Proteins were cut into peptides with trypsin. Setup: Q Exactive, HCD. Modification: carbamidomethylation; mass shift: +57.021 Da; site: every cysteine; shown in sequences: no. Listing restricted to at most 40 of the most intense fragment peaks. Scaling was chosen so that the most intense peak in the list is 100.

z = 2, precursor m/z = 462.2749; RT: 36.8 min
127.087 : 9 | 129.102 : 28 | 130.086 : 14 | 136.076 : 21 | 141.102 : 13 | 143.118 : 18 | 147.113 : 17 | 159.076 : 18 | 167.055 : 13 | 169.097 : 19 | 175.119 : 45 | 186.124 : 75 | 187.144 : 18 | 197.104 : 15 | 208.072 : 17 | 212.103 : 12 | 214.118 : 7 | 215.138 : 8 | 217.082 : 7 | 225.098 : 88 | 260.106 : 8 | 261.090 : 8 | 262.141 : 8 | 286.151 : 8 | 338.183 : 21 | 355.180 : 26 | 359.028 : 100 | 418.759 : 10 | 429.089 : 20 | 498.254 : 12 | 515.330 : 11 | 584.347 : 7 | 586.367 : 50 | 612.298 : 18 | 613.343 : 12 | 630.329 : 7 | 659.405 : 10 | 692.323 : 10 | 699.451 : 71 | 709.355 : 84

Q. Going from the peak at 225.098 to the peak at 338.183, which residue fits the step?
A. The separation is 113.085, consistent with leucine or isoleucine (L/I) at residue mass 113.084.

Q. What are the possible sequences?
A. SHLAIVQR, 0.99

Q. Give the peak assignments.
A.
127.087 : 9 [unassigned] | 129.102 : 28 [unassigned] | 130.086 : 14 [unassigned] | 136.076 : 21 [unassigned] | 141.102 : 13 [unassigned] | 143.118 : 18 [unassigned] | 147.113 : 17 [unassigned] | 159.076 : 18 [unassigned] | 167.055 : 13 [unassigned] | 169.097 : 19 [unassigned] | 175.119 : 45 [y(1)] | 186.124 : 75 [unassigned] | 187.144 : 18 [unassigned] | 197.104 : 15 [a(2)] | 208.072 : 17 [unassigned] | 212.103 : 12 [unassigned] | 214.118 : 7 [unassigned] | 215.138 : 8 [unassigned] | 217.082 : 7 [unassigned] | 225.098 : 88 [b(2)] | 260.106 : 8 [unassigned] | 261.090 : 8 [unassigned] | 262.141 : 8 [unassigned] | 286.151 : 8 [y(2)-17] | 338.183 : 21 [b(3)] | 355.180 : 26 [unassigned] | 359.028 : 100 [unassigned] | 418.759 : 10 [y(7)^2+] | 429.089 : 20 [unassigned] | 498.254 : 12 [unassigned] | 515.330 : 11 [y(4)] | 584.347 : 7 [unassigned] | 586.367 : 50 [y(5)] | 612.298 : 18 [unassigned] | 613.343 : 12 [unassigned] | 630.329 : 7 [unassigned] | 659.405 : 10 [unassigned] | 692.323 : 10 [unassigned] | 699.451 : 71 [y(6)] | 709.355 : 84 [unassigned]